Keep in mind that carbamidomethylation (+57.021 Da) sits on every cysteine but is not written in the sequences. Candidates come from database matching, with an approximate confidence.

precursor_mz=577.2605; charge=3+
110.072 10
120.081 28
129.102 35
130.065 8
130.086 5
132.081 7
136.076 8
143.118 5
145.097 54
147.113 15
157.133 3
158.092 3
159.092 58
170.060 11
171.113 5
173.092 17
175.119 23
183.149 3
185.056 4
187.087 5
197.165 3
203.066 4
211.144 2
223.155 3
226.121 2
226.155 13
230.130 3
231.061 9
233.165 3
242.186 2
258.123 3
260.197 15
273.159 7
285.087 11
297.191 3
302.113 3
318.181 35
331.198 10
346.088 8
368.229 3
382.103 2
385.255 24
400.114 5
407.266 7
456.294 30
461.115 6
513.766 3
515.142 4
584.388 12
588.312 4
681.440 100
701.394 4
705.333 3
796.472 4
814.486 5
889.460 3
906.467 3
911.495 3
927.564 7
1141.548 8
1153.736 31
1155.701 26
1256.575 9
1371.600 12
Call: TAWDDDDDDPKAPLR - 99%
Modifications: none; Formula: C73H108N20O29; Theoretical neutral mass: 1728.7591 Da; Residues whose order the peaks leave open: T1-A2, P13-L14
Marked peaks: a2 (145.10); y1-NH3 (158.09); imm W (159.09); b2 (173.09); y1 (175.12); internal PL-CO (183.15); internal DD-CO (203.07); internal PL (211.14); internal PK (226.16); internal AW-CO (230.13); internal DD (231.06); internal AW (258.12); internal PKA (297.19); internal WD (302.11); internal DDD (346.09); y3-NH3 (368.23); y3 (385.26); y4 (456.29); internal DDDD (461.12); y9++ (513.77); y5 (584.39); y6 (681.44); y7 (796.47); y8 (911.50); y10 (1141.55); y11 (1256.58); y12 (1371.60)

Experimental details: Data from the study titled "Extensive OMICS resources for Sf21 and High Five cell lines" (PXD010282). Species in the dataset: Spodoptera frugiperda and Trichoplusia ni. Experimental condition: strain: Sf21; material: cells; extract: tryptic peptides, high pH reversed-phase prefractionated; method: MaxQuant Andromeda peak list, HCD FTMS. Proteins were cut into peptides with trypsin. Note that fragments of known charge are reported as if singly charged.